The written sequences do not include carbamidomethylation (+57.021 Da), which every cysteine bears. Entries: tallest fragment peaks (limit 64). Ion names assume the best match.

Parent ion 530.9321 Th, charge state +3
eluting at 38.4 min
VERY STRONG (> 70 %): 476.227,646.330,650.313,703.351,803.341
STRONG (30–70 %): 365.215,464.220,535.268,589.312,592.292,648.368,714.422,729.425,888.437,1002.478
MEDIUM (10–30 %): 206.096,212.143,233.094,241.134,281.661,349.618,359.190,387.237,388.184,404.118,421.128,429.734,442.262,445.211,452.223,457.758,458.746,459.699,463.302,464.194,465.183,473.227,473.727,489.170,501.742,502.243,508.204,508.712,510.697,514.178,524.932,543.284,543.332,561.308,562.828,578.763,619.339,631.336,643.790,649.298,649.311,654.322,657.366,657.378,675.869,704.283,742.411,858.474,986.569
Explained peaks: 535.27 [y4] | 592.29 [y5 +G] | 649.31 [y6 +G] | 388.18 [y8 2+ +S[Dehydrated]G] | 888.44 [y9 +L] | 473.23 [y10 2+ +G] | 1002.48 [y11 +G] | 501.74 [y11 2+] | 476.23 [b4] | 589.31 [b5 +I] | 646.33 [b6 +G] | 703.35 [b7 +G] | 464.22 [y10-H2O 2+] | 524.93 [p-H2O 3+]
Candidate: RFDGIGGLS[Dehydrated]GGGCVTR (confidence 0.85)
Monoisotopic mass: 1589.7733 Da
Mass error: +0.8 ppm
Explained intensity: 32%
Bond coverage: 8 of 15
Residues whose order the peaks leave open: R1-G4, S9-G10, C13-R16

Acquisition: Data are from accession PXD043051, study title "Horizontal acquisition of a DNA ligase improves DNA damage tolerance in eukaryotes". Species: Adineta vaga. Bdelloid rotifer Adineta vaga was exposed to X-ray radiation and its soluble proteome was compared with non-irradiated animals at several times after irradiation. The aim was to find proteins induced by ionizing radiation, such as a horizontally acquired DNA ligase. Sample conditions: material: whole animal soluble protein extract. Proteolysis: trypsin. Tandem mass spectra were obtained on timsTOF Pro.